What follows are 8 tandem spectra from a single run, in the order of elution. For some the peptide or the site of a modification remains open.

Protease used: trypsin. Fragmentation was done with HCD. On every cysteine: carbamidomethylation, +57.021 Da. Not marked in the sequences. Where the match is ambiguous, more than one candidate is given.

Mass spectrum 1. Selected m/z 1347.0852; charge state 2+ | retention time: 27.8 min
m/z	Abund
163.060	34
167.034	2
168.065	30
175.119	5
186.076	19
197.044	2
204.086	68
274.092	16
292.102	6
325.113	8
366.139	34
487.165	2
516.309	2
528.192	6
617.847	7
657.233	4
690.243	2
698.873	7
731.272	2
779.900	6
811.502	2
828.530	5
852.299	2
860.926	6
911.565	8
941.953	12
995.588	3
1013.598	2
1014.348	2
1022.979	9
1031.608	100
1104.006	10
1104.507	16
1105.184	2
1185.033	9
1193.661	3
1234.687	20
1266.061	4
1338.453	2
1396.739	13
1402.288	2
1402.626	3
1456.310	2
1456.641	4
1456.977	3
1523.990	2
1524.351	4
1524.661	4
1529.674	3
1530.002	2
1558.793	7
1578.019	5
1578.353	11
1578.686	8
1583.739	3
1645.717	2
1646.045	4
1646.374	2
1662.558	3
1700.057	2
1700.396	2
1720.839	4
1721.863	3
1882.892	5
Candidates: no reliable match

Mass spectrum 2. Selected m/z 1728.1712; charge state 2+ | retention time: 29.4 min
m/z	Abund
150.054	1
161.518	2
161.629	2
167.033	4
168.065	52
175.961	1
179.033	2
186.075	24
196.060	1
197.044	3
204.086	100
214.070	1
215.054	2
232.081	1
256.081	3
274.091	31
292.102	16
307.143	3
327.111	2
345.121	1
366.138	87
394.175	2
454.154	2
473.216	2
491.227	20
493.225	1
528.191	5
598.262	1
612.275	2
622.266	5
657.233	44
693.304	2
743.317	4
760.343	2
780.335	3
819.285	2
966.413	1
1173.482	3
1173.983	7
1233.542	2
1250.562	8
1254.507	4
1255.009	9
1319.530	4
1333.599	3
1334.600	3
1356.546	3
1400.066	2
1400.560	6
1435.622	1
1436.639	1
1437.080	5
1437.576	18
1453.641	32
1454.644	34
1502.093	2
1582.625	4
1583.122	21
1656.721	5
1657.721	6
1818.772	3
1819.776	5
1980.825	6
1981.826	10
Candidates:
#1 LGN[Glycan:HexNAc4Hex5NeuAc2]WSAMPSCK, probability 90%
Marked peaks: 168.07 HexNAc-2H2O oxonium; 186.08 HexNAc-H2O oxonium; 204.09 HexNAc oxonium; 274.09 NeuAc-H2O oxonium; 292.10 NeuAc oxonium; 307.14 y2; 327.11 int PSC-H2O; 345.12 int PSC; 366.14 HexHexNAc oxonium; 394.18 y3; 473.22 y4-H2O; 491.23 y4; 528.19 Hex2HexNAc oxonium; 612.28 b6-NH3; 622.27 y5; 657.23 HexHexNAcNeuAc oxonium; 693.30 y6; 743.32 b7-NH3; 760.34 b7; 780.34 y7; 966.41 y8; 1250.56 Y0; 1453.64 Y1; 1454.64 Y1 M+1; 1656.72 Y2; 1657.72 Y2 M+1; 1818.77 Y3; 1819.78 Y3 M+1; 1980.83 Y4; 1981.83 Y4 M+1

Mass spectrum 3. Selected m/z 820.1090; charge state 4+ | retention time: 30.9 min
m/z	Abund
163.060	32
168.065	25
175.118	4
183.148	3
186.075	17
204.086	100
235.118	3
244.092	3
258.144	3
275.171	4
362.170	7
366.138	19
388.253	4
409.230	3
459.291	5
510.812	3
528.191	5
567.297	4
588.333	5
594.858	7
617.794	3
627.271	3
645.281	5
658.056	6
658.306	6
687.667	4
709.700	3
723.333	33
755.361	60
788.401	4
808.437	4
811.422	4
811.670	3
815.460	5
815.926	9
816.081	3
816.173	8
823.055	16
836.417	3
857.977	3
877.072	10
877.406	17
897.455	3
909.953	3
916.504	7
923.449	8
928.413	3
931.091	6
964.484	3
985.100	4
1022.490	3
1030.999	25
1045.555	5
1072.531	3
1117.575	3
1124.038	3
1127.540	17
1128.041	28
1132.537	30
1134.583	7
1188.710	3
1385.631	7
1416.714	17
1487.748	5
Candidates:
#1 N[Glycan:HexNAc2Hex5]ESDKAPWPLSLPGCPHR, probability 90%
Marked peaks: 168.07 HexNAc-2H2O oxonium; 175.12 y1; 186.08 HexNAc-H2O oxonium; 204.09 HexNAc oxonium; 235.12 int PH; 244.09 b2; 362.17 y6(2+); 366.14 HexHexNAc oxonium; 409.23 y3; 528.19 Hex2HexNAc oxonium; 567.30 y10(2+); 627.27 b6-H2O; 645.28 b6; 658.06 Y3(4+); 658.31 Y3(4+) M+1; 687.67 Y0(3+); 723.33 y6; 755.36 Y1(3+); 823.06 Y2(3+); 836.42 y7; 877.07 Y3(3+); 877.41 Y3(3+) M+1; 923.45 y8; 928.41 b8; 931.09 Y4(3+); 985.10 Y5(3+); 1031.00 Y0(2+); 1132.54 Y1(2+); 1416.71 y12; 1487.75 y13

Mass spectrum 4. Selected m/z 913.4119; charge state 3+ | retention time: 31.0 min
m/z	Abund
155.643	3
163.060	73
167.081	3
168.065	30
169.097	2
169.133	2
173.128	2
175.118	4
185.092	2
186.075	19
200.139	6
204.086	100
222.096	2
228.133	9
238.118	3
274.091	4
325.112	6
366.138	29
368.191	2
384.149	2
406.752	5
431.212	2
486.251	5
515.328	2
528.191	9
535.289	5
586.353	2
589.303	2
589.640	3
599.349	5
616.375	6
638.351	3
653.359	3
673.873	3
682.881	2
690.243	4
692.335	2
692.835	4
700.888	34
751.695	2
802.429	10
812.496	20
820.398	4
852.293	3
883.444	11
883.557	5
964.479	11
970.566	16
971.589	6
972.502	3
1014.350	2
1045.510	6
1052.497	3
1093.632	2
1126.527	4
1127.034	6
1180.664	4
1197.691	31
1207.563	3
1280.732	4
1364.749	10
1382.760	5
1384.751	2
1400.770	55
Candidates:
#1 NLSAPVTLNLR with an N-glycan of about 1541 Da, composition not settled, probability 90%
Marked peaks: 168.07 HexNAc-2H2O oxonium; 169.10 int AP; 175.12 y1; 186.08 HexNAc-H2O oxonium; 200.14 a2; 204.09 HexNAc oxonium; 228.13 b2; 366.14 HexHexNAc oxonium; 368.19 b4-H2O; 406.75 y7(2+); 515.33 y4; 528.19 Hex2HexNAc oxonium; 535.29 Y2(3+); 589.30 Y3(3+); 589.64 Y3(3+) M+1; 599.35 y5-NH3; 616.38 y5; 700.89 Y1(2+); 802.43 Y2(2+); 812.50 y7; 964.48 Y4(2+); 970.57 y9; 1045.51 Y5(2+); 1197.69 Y0; 1400.77 Y1

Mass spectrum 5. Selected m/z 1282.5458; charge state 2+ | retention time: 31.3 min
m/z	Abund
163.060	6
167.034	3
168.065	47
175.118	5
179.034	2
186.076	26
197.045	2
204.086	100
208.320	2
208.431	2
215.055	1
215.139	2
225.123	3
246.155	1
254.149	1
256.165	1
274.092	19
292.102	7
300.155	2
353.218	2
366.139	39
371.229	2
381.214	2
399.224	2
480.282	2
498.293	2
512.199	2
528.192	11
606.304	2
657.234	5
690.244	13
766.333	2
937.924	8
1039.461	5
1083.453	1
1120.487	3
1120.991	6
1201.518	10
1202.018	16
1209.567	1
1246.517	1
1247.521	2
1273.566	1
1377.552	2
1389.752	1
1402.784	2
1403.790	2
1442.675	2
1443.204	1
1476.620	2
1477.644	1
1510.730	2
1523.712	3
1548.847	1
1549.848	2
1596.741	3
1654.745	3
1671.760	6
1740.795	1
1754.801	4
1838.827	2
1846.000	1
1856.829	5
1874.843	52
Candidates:
#1 ELGVVMYNCSCLAR with an N-glycan of about 892 Da, composition not settled, probability 90%
Marked peaks: 168.07 HexNAc-2H2O oxonium; 175.12 y1; 186.08 HexNAc-H2O oxonium; 204.09 HexNAc oxonium; 215.14 a2; 225.12 b2-H2O; 246.16 y2; 256.17 int GVV; 300.16 b3; 366.14 HexHexNAc oxonium; 371.23 a4; 381.21 b4-H2O; 399.22 b4; 480.28 b5-H2O; 498.29 b5; 528.19 Hex2HexNAc oxonium; 606.30 y5; 766.33 y6; 937.92 Y1(2+); 1039.46 Y2(2+); 1120.49 Y3(2+); 1120.99 Y3(2+) M+1; 1201.52 Y4(2+); 1202.02 Y4(2+) M+1; 1671.76 Y0; 1874.84 Y1

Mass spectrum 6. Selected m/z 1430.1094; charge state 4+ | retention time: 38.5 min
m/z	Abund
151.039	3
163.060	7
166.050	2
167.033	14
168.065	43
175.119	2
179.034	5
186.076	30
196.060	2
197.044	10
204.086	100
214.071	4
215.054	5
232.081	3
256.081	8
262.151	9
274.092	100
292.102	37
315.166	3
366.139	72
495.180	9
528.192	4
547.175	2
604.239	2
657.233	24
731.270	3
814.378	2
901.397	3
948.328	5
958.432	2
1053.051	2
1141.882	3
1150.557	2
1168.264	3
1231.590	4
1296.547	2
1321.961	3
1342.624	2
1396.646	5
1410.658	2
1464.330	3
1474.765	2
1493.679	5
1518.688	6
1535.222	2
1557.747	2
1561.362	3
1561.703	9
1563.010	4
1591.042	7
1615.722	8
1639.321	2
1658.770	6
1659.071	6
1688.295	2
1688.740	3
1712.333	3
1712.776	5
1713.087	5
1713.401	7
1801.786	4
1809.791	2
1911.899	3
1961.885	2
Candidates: no reliable match

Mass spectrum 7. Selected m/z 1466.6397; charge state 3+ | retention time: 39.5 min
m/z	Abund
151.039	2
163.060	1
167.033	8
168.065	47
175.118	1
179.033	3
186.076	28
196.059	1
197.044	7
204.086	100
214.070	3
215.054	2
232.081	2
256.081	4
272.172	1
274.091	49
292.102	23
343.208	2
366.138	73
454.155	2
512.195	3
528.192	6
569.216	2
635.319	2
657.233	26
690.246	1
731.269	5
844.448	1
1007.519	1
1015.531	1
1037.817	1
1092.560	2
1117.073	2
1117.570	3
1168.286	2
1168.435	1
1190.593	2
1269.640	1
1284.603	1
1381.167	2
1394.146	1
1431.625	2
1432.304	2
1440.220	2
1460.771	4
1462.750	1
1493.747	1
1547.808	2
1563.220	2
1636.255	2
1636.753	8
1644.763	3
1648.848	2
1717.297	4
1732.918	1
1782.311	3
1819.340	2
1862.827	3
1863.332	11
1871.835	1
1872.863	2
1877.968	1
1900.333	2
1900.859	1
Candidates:
#1 GPNLTSPASITFTTGLEAPR carrying about 2368 Da of N-glycan of unsettled composition, probability 90%
Marked peaks: 168.07 HexNAc-2H2O oxonium; 175.12 y1; 186.08 HexNAc-H2O oxonium; 204.09 HexNAc oxonium; 272.17 y2; 274.09 NeuAc-H2O oxonium; 292.10 NeuAc oxonium; 343.21 y3; 366.14 HexHexNAc oxonium; 512.20 HexHexNAcFuc oxonium; 528.19 Hex2HexNAc oxonium; 657.23 HexHexNAcNeuAc oxonium; 844.45 y8; 1015.53 Y0(2+); 1092.56 y10; 1117.07 Y1(2+); 1117.57 Y1(2+) M+1; 1269.64 b13-H2O; 1460.77 y14; 1547.81 y15; 1648.85 y16

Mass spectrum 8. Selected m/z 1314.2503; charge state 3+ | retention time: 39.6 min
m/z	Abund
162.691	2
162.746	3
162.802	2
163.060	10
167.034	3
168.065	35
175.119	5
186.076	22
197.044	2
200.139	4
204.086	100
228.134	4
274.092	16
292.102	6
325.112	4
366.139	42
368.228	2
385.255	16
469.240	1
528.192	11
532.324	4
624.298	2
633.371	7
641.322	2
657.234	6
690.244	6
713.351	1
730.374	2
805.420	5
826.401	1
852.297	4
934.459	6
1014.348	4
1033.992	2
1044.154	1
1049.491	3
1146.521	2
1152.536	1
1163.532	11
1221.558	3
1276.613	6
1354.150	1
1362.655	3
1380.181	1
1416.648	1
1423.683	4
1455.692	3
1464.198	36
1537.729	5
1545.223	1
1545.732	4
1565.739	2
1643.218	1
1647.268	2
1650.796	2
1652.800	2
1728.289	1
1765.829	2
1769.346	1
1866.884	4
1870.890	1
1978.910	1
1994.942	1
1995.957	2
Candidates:
#1 NISTATAAQTDLNFINDEGDTFPLR carrying about 1216 Da of N-glycan of unsettled composition, probability 90%
Marked peaks: 168.07 HexNAc-2H2O oxonium; 175.12 y1; 186.08 HexNAc-H2O oxonium; 200.14 a2; 204.09 HexNAc oxonium; 228.13 b2; 366.14 HexHexNAc oxonium; 368.23 y3-NH3; 385.26 y3; 469.24 b5-H2O; 528.19 Hex2HexNAc oxonium; 532.32 y4; 633.37 y5; 641.32 b7-H2O; 713.35 b8-NH3; 730.37 b8; 805.42 y7; 934.46 y8; 1044.15 Y2(3+); 1049.49 y9; 1163.53 y10; 1276.61 y11; 1362.66 Y0(2+); 1423.68 y12; 1464.20 Y1(2+); 1537.73 y13; 1565.74 Y2(2+); 1650.80 y14; 1765.83 y15; 1866.88 y16; 1994.94 y17; 1995.96 y17 M+1